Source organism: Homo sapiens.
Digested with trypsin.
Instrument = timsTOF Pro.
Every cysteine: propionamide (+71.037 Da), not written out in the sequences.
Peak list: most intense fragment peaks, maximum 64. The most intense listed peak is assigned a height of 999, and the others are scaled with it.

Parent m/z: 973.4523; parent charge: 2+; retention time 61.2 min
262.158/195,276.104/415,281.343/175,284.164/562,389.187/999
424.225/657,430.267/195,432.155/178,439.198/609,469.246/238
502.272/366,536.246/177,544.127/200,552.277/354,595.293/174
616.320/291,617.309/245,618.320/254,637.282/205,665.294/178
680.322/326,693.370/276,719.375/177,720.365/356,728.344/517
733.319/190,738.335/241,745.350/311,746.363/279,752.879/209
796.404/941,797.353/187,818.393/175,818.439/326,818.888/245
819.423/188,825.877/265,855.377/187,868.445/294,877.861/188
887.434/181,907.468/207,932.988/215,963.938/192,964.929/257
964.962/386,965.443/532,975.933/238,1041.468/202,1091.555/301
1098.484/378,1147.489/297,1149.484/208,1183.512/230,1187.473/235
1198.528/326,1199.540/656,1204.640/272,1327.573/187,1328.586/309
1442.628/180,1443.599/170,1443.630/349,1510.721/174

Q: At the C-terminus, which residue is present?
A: Arginine, symbol R.

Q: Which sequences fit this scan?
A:
1. FYQCEICVVDTQTVR: fairly high, 90%

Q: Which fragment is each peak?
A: 719.375 y6+, 818.439 y7+, 1091.555 y9+, 1204.640 y10+, 818.393 y13++, 439.198 b3+, 855.377 b6+, 1443.630 b11+, 745.350 y12-H2O++, 964.962 precursor-NH3++, 818.888 y13++ M+1
Probably mixed in: TCLLNETGDEPFQYKN (2+, m/z 971.95): 276.104 b2+, 389.187 b3+, 502.272 b4+, 552.277 y4+, 796.404 y6+